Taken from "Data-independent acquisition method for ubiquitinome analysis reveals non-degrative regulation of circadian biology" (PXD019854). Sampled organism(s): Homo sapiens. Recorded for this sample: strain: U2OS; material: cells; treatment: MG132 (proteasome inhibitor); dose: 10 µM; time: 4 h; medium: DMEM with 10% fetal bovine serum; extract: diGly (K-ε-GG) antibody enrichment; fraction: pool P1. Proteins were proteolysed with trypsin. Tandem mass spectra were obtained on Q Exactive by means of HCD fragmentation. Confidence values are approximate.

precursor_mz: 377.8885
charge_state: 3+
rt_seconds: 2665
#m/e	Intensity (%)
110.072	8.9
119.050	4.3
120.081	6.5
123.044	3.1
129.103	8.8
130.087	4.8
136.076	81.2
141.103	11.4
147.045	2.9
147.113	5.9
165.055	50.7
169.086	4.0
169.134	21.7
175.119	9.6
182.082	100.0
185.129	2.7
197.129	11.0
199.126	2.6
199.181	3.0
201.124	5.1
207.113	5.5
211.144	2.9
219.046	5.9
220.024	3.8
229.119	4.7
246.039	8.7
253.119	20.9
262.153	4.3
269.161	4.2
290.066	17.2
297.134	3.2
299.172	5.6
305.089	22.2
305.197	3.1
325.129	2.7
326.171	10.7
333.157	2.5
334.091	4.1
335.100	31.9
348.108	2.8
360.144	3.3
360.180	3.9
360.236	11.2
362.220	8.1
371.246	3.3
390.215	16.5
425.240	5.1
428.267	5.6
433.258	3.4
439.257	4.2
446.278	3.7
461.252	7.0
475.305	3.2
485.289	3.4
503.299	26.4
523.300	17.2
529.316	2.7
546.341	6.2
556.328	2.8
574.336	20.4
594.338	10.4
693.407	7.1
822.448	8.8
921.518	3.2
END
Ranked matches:
- LPVEVAYK(cam)R - 75%
Interpreted peaks:
136.08  imm. Y
175.12  y1
211.14  b2
262.15  y3++
326.17  internal PVE
360.24  y2
425.24  internal PVEV
439.26  b4
523.30  y3
594.34  y4
693.41  y5
822.45  y6
921.52  y7